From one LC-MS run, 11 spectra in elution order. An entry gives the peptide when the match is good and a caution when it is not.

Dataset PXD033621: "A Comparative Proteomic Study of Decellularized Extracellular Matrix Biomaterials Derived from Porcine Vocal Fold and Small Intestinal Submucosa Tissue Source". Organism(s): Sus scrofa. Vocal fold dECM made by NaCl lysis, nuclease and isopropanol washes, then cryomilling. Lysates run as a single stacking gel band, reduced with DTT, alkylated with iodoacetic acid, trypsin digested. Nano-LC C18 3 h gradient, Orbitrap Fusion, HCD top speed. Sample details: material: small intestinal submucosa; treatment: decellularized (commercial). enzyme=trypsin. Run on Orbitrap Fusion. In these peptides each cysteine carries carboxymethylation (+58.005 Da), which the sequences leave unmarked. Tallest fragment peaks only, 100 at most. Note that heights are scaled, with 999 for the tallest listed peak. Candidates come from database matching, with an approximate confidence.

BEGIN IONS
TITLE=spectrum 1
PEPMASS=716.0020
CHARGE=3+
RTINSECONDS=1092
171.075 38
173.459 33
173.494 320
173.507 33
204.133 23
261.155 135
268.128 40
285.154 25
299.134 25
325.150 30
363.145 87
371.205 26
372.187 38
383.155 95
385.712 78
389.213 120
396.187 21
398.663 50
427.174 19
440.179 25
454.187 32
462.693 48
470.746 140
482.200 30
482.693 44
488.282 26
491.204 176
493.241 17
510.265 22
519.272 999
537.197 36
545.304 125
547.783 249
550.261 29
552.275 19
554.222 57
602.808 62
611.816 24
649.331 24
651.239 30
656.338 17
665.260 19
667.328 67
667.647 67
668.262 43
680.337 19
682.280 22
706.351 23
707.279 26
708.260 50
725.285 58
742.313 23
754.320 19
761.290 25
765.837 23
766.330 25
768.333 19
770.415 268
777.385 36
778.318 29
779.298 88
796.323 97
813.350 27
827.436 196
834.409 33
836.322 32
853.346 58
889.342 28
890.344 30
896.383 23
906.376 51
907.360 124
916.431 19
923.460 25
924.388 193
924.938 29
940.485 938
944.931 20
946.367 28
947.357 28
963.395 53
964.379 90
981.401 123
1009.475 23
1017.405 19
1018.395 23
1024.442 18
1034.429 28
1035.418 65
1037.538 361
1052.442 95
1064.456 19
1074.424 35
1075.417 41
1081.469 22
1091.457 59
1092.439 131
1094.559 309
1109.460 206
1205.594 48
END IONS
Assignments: 171.075 is internal P[Oxidation]G, 204.133 is y2, 261.155 is y3, 268.128 is internal P[Oxidation]GP, 285.154 is internal QGV, 299.134 is b4, 325.150 is internal GPP[Oxidation]G, 371.205 is y4-18, 372.187 is y4-17, 383.155 is internal P[Oxidation]GPD, 385.712 is y8^2, 389.213 is y4, 396.187 is b5, 440.179 is internal P[Oxidation]GPDG, 470.746 is y10^2, 488.282 is y5, 493.241 is internal PP[Oxidation]GPQ, 510.265 is internal PQGVQ, 519.272 is y11^2, 545.304 is y6, 547.783 is y12^2, 550.261 is internal PP[Oxidation]GPQG, 552.275 is internal P[Oxidation]GPQGV, 554.222 is internal P[Oxidation]GPDGN, 611.816 is y13^2, 656.338 is y7-17, 667.328 is y15-17^2, 682.280 is b8, 768.333 is a9, 770.415 is y8, 778.318 is b9-18, 779.298 is b9-17, 796.323 is b9, 827.436 is y9, 836.322 is b10-17, 853.346 is b10, 896.383 is a11, 906.376 is b11-18, 907.360 is b11-17, 923.460 is y10-17, 924.388 is b11, 940.485 is y10, 1009.475 is y22^2, 1024.442 is a12, 1034.429 is b12-18, 1035.418 is b12-17, 1037.538 is y11, 1052.442 is b12, 1081.469 is a13, 1091.457 is b13-18, 1092.439 is b13-17, 1094.559 is y12, 1109.460 is b13, 1205.594 is y13-17
Call: GAP[Oxidation]GPDGNNGAQGPP[Oxidation]GPQGVQGGK
Confidence: 70%

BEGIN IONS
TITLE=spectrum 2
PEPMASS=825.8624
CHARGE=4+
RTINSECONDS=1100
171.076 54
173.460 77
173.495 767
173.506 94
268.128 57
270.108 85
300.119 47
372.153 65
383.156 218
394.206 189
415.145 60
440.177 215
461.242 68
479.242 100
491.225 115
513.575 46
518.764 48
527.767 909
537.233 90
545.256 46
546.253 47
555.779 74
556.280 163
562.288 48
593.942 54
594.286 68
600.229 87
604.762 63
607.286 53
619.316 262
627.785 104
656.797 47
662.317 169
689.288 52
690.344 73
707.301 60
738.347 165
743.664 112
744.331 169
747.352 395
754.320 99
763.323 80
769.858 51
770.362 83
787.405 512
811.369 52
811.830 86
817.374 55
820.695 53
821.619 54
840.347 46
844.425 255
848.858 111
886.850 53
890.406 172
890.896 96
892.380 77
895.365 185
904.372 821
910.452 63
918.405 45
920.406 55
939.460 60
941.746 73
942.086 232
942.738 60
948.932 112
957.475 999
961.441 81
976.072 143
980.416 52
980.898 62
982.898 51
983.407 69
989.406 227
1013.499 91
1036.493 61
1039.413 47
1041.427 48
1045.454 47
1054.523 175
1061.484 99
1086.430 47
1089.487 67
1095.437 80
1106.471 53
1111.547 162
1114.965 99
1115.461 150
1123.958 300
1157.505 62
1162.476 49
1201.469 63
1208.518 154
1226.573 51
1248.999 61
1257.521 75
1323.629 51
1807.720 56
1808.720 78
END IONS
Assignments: 171.076 is b2, 268.128 is internal GPP[Oxidation], 270.108 is internal GPD, 300.119 is internal P[Oxidation]GE, 383.156 is internal P[Oxidation]GPD, 394.206 is y8^2, 415.145 is internal DP[Oxidation]GE, 440.177 is internal P[Oxidation]GPDG, 461.242 is y4, 479.242 is y10^2, 491.225 is b6-18, 518.764 is y11-18^2, 527.767 is y11^2, 537.233 is internal P[Oxidation]GPDGP, 556.280 is y12^2, 562.288 is y5, 600.229 is internal P[Oxidation]GEDGQ, 604.762 is b14^2, 619.316 is y6, 662.317 is y14^2, 690.344 is y7, 738.347 is y16-18^2, 747.352 is y16^2, 754.320 is b17^2, 787.405 is y8, 811.830 is b18^2, 840.347 is b19^2, 844.425 is y9, 895.365 is b20-18^2, 904.372 is b20^2, 939.460 is y10-18, 957.475 is y10, 980.898 is b22-17^2, 989.406 is b22^2, 1054.523 is y11, 1086.430 is b24-18^2, 1095.437 is b24^2, 1111.547 is y12, 1123.958 is b25^2, 1208.518 is b14, 1226.573 is y13, 1248.999 is b28-17^2, 1257.521 is b28^2, 1323.629 is y14, 1807.720 is b20, 1808.720 is b20+i
Call: GP[Oxidation]AGPP[Oxidation]GGP[Oxidation]GDKGDP[Oxidation]GEDGQP[Oxidation]GPDGPP[Oxidation]GPAGTTGQR
Confidence: 25%
Other candidates: GPAGP[Oxidation]P[Oxidation]GGP[Oxidation]GDKGDP[Oxidation]GEDGQP[Oxidation]GPDGPP[Oxidation]GPAGTTGQR (5%)
Same sequence; the site is what is uncertain.

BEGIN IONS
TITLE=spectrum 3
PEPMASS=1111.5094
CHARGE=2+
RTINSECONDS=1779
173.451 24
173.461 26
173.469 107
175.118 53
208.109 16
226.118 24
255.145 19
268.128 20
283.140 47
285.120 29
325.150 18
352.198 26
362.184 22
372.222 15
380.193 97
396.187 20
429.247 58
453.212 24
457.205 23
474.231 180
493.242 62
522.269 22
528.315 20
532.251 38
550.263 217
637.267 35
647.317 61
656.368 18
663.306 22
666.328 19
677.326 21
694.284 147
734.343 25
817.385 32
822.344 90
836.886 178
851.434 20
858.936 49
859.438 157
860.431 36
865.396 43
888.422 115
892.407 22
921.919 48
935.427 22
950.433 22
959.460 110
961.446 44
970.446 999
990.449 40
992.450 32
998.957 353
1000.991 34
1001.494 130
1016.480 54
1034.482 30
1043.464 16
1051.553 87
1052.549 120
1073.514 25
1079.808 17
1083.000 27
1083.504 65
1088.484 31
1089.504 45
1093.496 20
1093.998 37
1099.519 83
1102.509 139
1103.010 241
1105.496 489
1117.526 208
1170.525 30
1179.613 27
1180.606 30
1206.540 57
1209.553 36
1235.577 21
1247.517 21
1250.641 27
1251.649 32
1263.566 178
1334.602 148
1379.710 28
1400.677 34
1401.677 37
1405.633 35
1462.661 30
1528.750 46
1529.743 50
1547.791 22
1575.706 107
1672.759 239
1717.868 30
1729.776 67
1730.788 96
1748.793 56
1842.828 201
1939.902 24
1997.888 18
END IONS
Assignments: nothing assigned
Call: unidentified

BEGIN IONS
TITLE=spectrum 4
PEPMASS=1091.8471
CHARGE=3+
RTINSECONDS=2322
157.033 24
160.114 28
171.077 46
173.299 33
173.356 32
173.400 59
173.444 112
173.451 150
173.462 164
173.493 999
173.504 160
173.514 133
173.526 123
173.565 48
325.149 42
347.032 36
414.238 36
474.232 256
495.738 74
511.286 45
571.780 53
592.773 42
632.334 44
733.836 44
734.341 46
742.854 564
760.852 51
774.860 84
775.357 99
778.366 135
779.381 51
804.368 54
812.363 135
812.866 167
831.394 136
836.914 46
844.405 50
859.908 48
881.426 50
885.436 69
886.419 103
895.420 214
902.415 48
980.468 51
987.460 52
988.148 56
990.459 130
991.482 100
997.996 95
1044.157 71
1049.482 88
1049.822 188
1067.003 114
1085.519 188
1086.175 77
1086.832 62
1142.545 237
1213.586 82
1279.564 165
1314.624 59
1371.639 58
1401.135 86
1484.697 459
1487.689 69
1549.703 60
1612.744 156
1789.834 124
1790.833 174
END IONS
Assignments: 171.077 is b2, 325.149 is internal GPP[Oxidation]G, 474.232 is y4, 511.286 is internal P[Oxidation]GVLGA, 571.780 is y12^2, 733.836 is y16-18^2, 734.341 is y16-17^2, 742.854 is y16^2, 774.860 is b17^2, 775.357 is b17^2+i, 778.366 is y17^2, 831.394 is b18^2, 859.908 is b19^2, 885.436 is y9, 886.419 is b20-18^2, 895.420 is b20^2, 980.468 is b22^2, 997.996 is y22^2, 1085.519 is y11, 1086.175 is prec-17^3, 1142.545 is y12, 1213.586 is y13, 1279.564 is b14, 1314.624 is y14, 1371.639 is y15, 1484.697 is y16, 1612.744 is y18, 1789.834 is b20, 1790.833 is b20+i
Call: GP[Oxidation]SGPP[Oxidation]GPDGNKGEP[Oxidation]GVLGAP[Oxidation]GTAGP[Oxidation]SGPSGLP[Oxidation]GER
Confidence: 15%
Other candidates: GP[Oxidation]SGPP[Oxidation]GPDGNKGEP[Oxidation]GVLGAP[Oxidation]GTAGPSGP[Oxidation]SGLP[Oxidation]GER (10%)
Same sequence; the site is what is uncertain.

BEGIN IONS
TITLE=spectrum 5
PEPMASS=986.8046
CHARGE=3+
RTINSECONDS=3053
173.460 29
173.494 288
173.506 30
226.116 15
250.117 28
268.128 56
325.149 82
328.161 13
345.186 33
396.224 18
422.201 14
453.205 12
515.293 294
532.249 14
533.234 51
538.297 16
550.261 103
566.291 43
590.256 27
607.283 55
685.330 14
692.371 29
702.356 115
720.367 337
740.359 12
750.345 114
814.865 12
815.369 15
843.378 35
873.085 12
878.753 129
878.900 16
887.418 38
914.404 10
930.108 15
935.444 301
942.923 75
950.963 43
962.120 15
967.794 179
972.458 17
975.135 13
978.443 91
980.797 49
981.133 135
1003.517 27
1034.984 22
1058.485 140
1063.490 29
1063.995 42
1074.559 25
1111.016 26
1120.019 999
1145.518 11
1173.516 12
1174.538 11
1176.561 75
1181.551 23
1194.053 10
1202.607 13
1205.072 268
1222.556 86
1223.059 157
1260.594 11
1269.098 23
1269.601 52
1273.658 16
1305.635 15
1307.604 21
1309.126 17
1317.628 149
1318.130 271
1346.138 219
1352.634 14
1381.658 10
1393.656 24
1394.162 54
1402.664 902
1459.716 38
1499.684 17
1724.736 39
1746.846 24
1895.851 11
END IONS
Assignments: 226.116 is internal PQ, 250.117 is b3-18, 268.128 is b3, 325.149 is b4, 328.161 is y3-17, 345.186 is y3, 396.224 is internal PQGL, 422.201 is b5, 453.205 is internal P[Oxidation]GPQG, 515.293 is y5, 532.249 is b6-18, 533.234 is b6-17, 550.261 is b6, 566.291 is internal P[Oxidation]GPQGL, 590.256 is b7-17, 607.283 is b7, 692.371 is a8, 702.356 is b8-18, 720.367 is b8, 750.345 is y15^2, 814.865 is y16^2, 815.369 is y16^2+i, 843.378 is y17^2, 878.900 is y18^2, 887.418 is y9, 914.404 is y19^2, 935.444 is y30^3, 942.923 is y20^2, 950.963 is b21^2, 967.794 is y31^3, 978.443 is y21^2, 980.797 is prec-18^3, 981.133 is prec-17^3, 1003.517 is b11, 1034.984 is y22^2, 1058.485 is y11, 1063.490 is y23^2, 1063.995 is y23^2+i, 1074.559 is b12, 1111.016 is y24-18^2, 1120.019 is y24^2, 1173.516 is y12, 1176.561 is y25^2, 1202.607 is b14, 1205.072 is y26^2, 1222.556 is b27^2, 1223.059 is b27^2+i, 1260.594 is y27-17^2, 1269.098 is y27^2, 1269.601 is y27^2+i, 1273.658 is b15, 1307.604 is b29^2, 1309.126 is y28-17^2, 1317.628 is y28^2, 1318.130 is y28^2+i, 1346.138 is y29^2, 1393.656 is y30-18^2, 1394.162 is y30-17^2, 1402.664 is y30^2, 1459.716 is b17, 1499.684 is y15
Call: GPP[Oxidation]GPQGLP[Oxidation]GLAGAAGEP[Oxidation]GRDGNP[Oxidation]GSDGLP[Oxidation]GR
Confidence: 75%

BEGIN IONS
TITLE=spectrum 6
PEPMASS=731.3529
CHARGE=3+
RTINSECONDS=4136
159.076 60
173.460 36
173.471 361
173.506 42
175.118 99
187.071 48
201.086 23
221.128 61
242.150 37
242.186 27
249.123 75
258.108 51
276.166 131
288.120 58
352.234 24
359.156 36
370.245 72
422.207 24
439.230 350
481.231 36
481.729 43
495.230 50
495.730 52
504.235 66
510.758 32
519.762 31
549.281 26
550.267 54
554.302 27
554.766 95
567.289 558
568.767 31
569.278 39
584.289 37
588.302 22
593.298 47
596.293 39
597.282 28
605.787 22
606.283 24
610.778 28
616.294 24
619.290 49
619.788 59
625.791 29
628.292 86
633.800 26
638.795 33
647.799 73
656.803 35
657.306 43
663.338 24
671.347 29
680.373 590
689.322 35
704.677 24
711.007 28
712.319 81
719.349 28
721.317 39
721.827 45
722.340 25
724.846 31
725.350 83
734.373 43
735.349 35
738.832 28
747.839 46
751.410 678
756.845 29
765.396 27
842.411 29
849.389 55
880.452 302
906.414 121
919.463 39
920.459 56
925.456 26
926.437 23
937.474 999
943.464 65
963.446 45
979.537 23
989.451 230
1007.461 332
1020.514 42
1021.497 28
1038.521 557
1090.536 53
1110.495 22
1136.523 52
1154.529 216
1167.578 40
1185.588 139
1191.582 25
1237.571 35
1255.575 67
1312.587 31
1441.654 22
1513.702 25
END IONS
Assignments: 159.076 is internal GT, 175.118 is y1, 187.071 is internal GE, 201.086 is internal EA, 221.128 is internal TF-28, 242.150 is internal LQ, 242.186 is b2, 249.123 is internal TF, 258.108 is internal GEA, 276.166 is y2, 288.120 is internal TGE, 352.234 is b3-18, 359.156 is internal TGEA, 370.245 is b3, 422.207 is y3-17, 439.230 is y3, 495.230 is b9-18^2, 495.730 is b9-18^2+i, 504.235 is b9^2, 510.758 is y9-18^2, 519.762 is y9^2, 549.281 is y4-18, 550.267 is y4-17, 567.289 is y4, 568.767 is b10-18^2, 584.289 is y10-18^2, 593.298 is y10^2, 619.290 is b11-18^2, 619.788 is b11-18^2+i, 628.292 is b11^2, 647.799 is b12-18^2, 656.803 is b12^2, 657.306 is b12^2+i, 671.347 is b5-64, 680.373 is y5, 712.319 is b13-18^2, 721.317 is b13^2, 725.350 is prec-18^3, 735.349 is b5, 747.839 is b14-18^2, 751.410 is y6, 756.845 is b14^2, 842.411 is b8-64, 849.389 is b7, 880.452 is y7, 906.414 is b8, 919.463 is y8-18, 937.474 is y8, 943.464 is b9-64, 989.451 is b9-18, 1007.461 is b9, 1020.514 is y9-18, 1021.497 is y9-17, 1038.521 is y9, 1090.536 is b10-64, 1136.523 is b10-18, 1154.529 is b10, 1167.578 is y10-18, 1185.588 is y10, 1191.582 is b11-64, 1237.571 is b11-18, 1255.575 is b11, 1312.587 is b12
Call: KLQW[Dioxidation]M[Oxidation]GGGTFTGEALQYTR
Confidence: 90%
Modifications: dioxidation on W4 and oxidation on M5

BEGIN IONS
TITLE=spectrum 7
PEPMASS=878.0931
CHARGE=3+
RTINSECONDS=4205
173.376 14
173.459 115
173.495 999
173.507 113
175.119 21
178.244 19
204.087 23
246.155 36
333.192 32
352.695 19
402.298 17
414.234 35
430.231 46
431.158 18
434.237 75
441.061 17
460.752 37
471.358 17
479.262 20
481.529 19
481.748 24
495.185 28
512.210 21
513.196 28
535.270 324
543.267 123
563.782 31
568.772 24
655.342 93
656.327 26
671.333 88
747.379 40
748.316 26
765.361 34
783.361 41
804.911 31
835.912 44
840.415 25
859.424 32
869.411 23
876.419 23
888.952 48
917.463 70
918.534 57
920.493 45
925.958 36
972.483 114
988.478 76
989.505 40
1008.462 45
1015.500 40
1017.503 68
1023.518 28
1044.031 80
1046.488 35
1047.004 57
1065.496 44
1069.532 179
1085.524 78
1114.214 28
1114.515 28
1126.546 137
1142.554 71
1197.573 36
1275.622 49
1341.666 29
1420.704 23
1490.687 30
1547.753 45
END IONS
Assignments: 414.234 is y4, 431.158 is b5, 479.262 is internal PVGPAG, 512.210 is b6-18, 513.196 is b6-17, 535.270 is y11^2, 563.782 is y12^2, 655.342 is y7, 671.333 is y15^2, 765.361 is b9-18, 783.361 is b9, 859.424 is y9, 972.483 is y10, 1008.462 is b12, 1023.518 is y23^2, 1065.496 is b13, 1069.532 is y11, 1126.546 is y12, 1197.573 is y13, 1341.666 is y15
Call: GNDGSVGPVGPAGP[Oxidation]IGSAGPP[Oxidation]GFP[Oxidation]GAP[Oxidation]GPK
Confidence: 15%
Other candidates: GNDGSVGP[Oxidation]VGPAGPIGSAGPP[Oxidation]GFP[Oxidation]GAP[Oxidation]GPK (10%)
Same sequence; the site is what is uncertain.

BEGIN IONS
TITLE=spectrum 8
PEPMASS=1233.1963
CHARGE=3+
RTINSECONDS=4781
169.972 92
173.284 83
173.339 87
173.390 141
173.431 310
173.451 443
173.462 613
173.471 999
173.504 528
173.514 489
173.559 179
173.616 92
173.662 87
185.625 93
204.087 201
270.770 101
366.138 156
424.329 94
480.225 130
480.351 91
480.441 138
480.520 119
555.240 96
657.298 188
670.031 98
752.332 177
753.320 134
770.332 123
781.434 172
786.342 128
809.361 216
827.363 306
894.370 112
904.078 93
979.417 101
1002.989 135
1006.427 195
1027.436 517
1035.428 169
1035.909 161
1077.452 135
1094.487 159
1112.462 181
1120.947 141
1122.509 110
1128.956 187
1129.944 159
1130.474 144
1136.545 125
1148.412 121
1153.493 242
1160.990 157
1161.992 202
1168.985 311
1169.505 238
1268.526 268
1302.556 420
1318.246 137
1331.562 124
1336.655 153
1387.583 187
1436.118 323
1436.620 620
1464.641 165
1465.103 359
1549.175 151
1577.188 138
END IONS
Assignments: 657.298 is y5, 752.332 is b9-18, 753.320 is b9-17, 770.332 is b9, 786.342 is y6, 809.361 is b10-18, 827.363 is b10, 1006.427 is y8, 1027.436 is y19^2, 1077.452 is b13-17, 1094.487 is b13, 1112.462 is y21^2, 1153.493 is y9, 1160.990 is y22^2, 1268.526 is y10, 1302.556 is y25^2, 1387.583 is y27^2, 1436.118 is y28^2, 1436.620 is y28^2+i, 1464.641 is y29^2, 1577.188 is y32^2
Call: GSQGSQGPAGPP[Oxidation]GP[Oxidation]P[Oxidation]GPP[Oxidation]GP[Oxidation]PGPSGGGYDFGYEGDFYR
Confidence: 15%
Other candidates: GSQGSQGPAGPP[Oxidation]GPP[Oxidation]GP[Oxidation]P[Oxidation]GP[Oxidation]PGPSGGGYDFGYEGDFYR (10%); GSQGSQGPAGPP[Oxidation]GP[Oxidation]PGP[Oxidation]P[Oxidation]GPP[Oxidation]GPSGGGYDFGYEGDFYR (10%)
Same sequence; the site is what is uncertain.

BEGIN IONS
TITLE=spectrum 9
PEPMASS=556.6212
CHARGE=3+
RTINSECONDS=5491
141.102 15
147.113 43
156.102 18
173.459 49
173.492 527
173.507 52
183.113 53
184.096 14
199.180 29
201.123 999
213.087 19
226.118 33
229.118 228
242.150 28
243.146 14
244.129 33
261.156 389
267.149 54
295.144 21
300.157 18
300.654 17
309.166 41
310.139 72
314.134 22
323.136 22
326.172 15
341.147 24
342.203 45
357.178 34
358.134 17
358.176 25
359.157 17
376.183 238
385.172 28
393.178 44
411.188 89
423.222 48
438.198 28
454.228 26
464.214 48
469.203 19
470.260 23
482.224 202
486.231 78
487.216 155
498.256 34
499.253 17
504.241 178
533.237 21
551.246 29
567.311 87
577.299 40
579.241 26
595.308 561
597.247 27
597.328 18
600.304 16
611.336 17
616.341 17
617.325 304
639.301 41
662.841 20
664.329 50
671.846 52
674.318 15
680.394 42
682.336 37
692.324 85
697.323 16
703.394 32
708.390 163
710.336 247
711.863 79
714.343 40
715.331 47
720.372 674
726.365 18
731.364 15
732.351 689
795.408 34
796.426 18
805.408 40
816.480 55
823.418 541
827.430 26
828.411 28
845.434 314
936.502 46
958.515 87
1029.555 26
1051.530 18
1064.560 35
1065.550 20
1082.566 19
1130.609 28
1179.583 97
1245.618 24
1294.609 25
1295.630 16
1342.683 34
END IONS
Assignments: 147.113 is y1, 201.123 is a2, 213.087 is internal PD, 229.118 is b2, 242.150 is internal LQ, 243.146 is y2-18, 244.129 is y2-17, 261.156 is y2, 300.654 is y5-17^2, 309.166 is y5^2, 310.139 is internal PPD, 314.134 is internal PDT, 326.172 is b3, 342.203 is internal LLD, 357.178 is internal DLQ, 358.134 is internal QN[Deamidated]N, 359.157 is y3-17, 376.183 is y3, 385.172 is internal PDTA, 411.188 is internal PPDT, 423.222 is b4, 470.260 is internal LDLQ, 482.224 is internal PPDTA, 486.231 is y4-18, 487.216 is y4-17, 498.256 is internal PDTAL, 504.241 is y4, 595.308 is internal PPDTAL, 600.304 is y5-17, 611.336 is internal PDTALL, 617.325 is y5, 639.301 is b6, 662.841 is y12-18^2, 671.846 is y12^2, 682.336 is a7, 692.324 is b7-18, 710.336 is b7, 711.863 is y13-17^2, 714.343 is y6-18, 715.331 is y6-17, 720.372 is y13^2, 732.351 is y6, 805.408 is b8-18, 823.418 is b8, 827.430 is y7-18, 828.411 is y7-17, 845.434 is y7, 936.502 is b9, 958.515 is y8, 1029.555 is y9, 1051.530 is b10, 1130.609 is y10, 1342.683 is y12
Call: DLPPDTALLDLQN[Deamidated]NK
Confidence: 98%
Modifications: deamidation on N13

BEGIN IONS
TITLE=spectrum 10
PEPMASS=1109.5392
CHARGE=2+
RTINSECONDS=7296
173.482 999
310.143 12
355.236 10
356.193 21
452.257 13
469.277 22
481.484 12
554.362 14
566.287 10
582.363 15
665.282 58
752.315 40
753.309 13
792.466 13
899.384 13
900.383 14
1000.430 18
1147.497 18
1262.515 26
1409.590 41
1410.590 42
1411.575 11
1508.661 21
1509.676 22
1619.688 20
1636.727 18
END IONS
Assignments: 310.143 is y2, 355.236 is b3, 356.193 is internal LQN, 469.277 is b4, 582.363 is b5, 665.282 is y5, 752.315 is y6, 792.466 is b7-17, 899.384 is y7, 900.383 is y7+i, 1000.430 is y8, 1147.497 is y9, 1262.515 is y10, 1409.590 is y11, 1410.590 is y11+i, 1508.661 is y12, 1509.676 is y12+i, 1619.688 is y13-17, 1636.727 is y13
Call: ILQNIQVFDFTFSPEEM[Dioxidation]K
Confidence: 90%
Modifications: dioxidation on M17

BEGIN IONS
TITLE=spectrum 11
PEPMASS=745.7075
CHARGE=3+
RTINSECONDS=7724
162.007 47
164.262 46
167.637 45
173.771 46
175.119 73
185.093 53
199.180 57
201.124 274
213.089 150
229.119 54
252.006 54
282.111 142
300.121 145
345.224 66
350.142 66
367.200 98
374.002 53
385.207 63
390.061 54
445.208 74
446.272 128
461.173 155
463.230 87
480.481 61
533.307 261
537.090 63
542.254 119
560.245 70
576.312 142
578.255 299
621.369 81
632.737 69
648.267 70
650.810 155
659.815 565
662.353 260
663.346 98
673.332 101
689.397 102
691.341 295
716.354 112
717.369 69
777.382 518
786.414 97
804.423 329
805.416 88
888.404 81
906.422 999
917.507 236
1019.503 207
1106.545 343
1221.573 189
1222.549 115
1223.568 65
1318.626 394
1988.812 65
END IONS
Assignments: 175.119 is y1, 185.093 is internal PD-28, 201.124 is a2, 213.089 is internal PD, 229.119 is b2, 282.111 is internal PDS-18, 300.121 is internal PDS, 345.224 is y3, 350.142 is internal SM[Dioxidation]V, 445.208 is y8-17^2, 446.272 is y4, 461.173 is b4-18, 533.307 is y5, 560.245 is b5-18, 578.255 is b5, 650.810 is y12-18^2, 659.815 is y12^2, 662.353 is y6, 663.346 is a6, 673.332 is b6-18, 691.341 is b6, 716.354 is y13^2, 777.382 is y7, 786.414 is b7-18, 804.423 is b7, 888.404 is y8-18, 906.422 is y8, 917.507 is b8, 1019.503 is y9, 1106.545 is y10, 1221.573 is y11, 1318.626 is y12
Call: DLSM[Dioxidation]VILLPDSIEDESTGLR
Confidence: 90%
Modifications: dioxidation on M4